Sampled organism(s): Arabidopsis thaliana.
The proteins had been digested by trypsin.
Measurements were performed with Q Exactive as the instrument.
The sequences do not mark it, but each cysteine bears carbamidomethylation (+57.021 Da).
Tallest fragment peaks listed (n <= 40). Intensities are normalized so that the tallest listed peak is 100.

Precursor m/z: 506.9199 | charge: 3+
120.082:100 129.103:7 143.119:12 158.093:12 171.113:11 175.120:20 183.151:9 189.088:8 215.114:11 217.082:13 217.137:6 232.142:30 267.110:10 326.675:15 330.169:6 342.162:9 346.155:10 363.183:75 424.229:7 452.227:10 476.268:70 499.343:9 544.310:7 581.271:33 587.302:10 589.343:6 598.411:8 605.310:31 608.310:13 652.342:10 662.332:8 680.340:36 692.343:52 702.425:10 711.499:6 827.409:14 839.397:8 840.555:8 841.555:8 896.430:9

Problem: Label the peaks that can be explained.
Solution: y1 +R at 175.12; y2 +G at 232.14; y3 +M at 363.18; y4 +L at 476.27; y5 +E at 605.31; y6 +S at 692.34; b5 at 452.23; b6 +E at 581.27; b7 +V at 680.34; b8 +F at 827.41; y1-NH3 at 158.09; y2-NH3 at 215.11; y3-NH3 at 346.16; y5-H2O at 587.30; b7-H2O at 662.33; b9-H2O at 896.43; a7 at 652.34; int SE-CO at 189.09; int SE at 217.08; int HE at 267.11; int SEL at 330.17; immonium F at 120.08

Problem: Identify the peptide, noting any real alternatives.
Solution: GGSLHEVFSELMGR
Confidence: secure, 99%